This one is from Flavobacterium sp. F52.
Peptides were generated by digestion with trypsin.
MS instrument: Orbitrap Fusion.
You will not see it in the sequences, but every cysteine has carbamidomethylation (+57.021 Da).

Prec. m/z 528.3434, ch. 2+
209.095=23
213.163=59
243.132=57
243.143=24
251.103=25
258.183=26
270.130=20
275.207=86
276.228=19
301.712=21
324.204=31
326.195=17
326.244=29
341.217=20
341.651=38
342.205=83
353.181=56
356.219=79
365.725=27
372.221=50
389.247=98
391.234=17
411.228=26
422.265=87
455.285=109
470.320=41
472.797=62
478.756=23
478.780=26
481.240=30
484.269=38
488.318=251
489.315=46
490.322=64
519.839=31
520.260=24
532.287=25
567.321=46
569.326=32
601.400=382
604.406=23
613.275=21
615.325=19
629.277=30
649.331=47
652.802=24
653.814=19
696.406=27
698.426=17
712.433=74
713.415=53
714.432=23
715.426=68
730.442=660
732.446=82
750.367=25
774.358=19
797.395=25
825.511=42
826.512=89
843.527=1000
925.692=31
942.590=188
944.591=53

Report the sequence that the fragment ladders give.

The neutral mass calculated from the precursor m/z 528.3434 and charge 2+ is 1054.672 Da.

y series | from C-terminus | start H2O + H+ (19.018):
y2 275.207: +256.189 = perhaps K + K
y3 389.247: +114.040 = N
y4 488.318: +99.071 = V
y5 601.400: +113.082 = L/I
y6 730.442: +129.042 = E
y7 843.527: +113.085 = L/I
y8 942.590: +99.063 = V
Step from the last y ion to MH+: 113.09 = L/I

Beginning at a proton (1.007), read the b ions from the N-terminus:
b2 213.163: +212.156 = a gap (could be L/I + V, in either order)
b3 326.244: +113.081 = L/I
b4 455.285: +129.041 = E

Reading, N- to C-terminus: LVLELVN<gap 256.189> (unresolved stretches are given as masses). L stands for leucine or isoleucine, which have the same mass.

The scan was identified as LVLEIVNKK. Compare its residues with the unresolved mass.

256.189 Da is KK, whose residues add up to 256.190.
Peptide mass: 1054.675 Da (calculated).

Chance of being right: 99%
Interpreted peaks:
* 213.163 = b2
* 243.132 = internal LE
* 243.143 = internal NK
* 258.183 = y2-NH3
* 275.207 = y2
* 326.244 = b3
* 356.219 = internal LEI
* 365.725 = y6(2+)
* 372.221 = y3-NH3
* 389.247 = y3
* 422.265 = y7(2+)
* 455.285 = b4
* 488.318 = y4
* 601.400 = y5
* 712.433 = y6-H2O
* 713.415 = y6-NH3
* 730.442 = y6
* 825.511 = y7-H2O
* 843.527 = y7
* 942.590 = y8